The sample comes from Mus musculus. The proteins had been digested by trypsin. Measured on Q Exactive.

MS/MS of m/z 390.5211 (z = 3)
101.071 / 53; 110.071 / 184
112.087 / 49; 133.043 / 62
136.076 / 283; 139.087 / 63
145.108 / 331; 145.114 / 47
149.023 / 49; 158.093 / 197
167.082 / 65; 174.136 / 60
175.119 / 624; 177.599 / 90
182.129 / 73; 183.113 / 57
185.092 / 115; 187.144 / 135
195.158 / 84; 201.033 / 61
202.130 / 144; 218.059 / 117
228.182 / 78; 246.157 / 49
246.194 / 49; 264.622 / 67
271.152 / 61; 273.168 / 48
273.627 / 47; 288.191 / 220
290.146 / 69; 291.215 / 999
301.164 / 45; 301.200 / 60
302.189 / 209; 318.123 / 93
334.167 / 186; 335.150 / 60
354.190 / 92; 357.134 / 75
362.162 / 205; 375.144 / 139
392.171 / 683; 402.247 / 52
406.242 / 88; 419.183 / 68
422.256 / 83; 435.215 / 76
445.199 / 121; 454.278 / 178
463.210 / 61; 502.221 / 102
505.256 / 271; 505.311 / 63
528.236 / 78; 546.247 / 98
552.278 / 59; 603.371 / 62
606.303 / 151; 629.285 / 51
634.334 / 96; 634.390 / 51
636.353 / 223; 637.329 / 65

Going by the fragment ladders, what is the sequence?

A precursor at m/z 390.5211 with charge 3+ means a neutral mass of 1168.541 Da.

Reading from the C-terminal end, the y series starts at water plus a proton (19.018):
y1 175.119: +156.101 = R
y2 335.150: +160.031 = C(+57.02)
y3 392.171: +57.021 = G
y4 505.256: +113.085 = L/I
y5 606.303: +101.047 = T
Interval from the last y ion to the full peptide (MH+): 563.25 = a stretch that the mass alone does not identify

Take a proton (1.007) as the start and read the b series from the N-terminus:
b1 202.130: +201.123 = G with the terminal +144.10
b2 362.162: +160.032 = C(+57.02)
b3 463.210: +101.048 = T

Given the precursor mass, the b ion at 463.210 and the y ion at 606.303 break bonds that are 101.04 apart: T

Matched to (itraq4)-GC(cam)TTTIGC(cam)R, 1168.545 Da calc. The steps do not tell L from I, so the letters chosen there are not shown by the ladders.

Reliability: near certain
Identified fragments: 112.087 is imm(R-NH3), 133.043 is imm(C(cam)), 145.108 is cleaved tag, 158.093 is y1-NH3, 174.136 is a1, 175.119 is y1, 202.130 is b1, 318.123 is y2-NH3, 334.167 is a2, 335.150 is y2, 362.162 is b2, 375.144 is y3-NH3, 392.171 is y3, 435.215 is a3, 445.199 is b3-H2O, 463.210 is b3, 505.256 is y4, 546.247 is b4-H2O, 606.303 is y5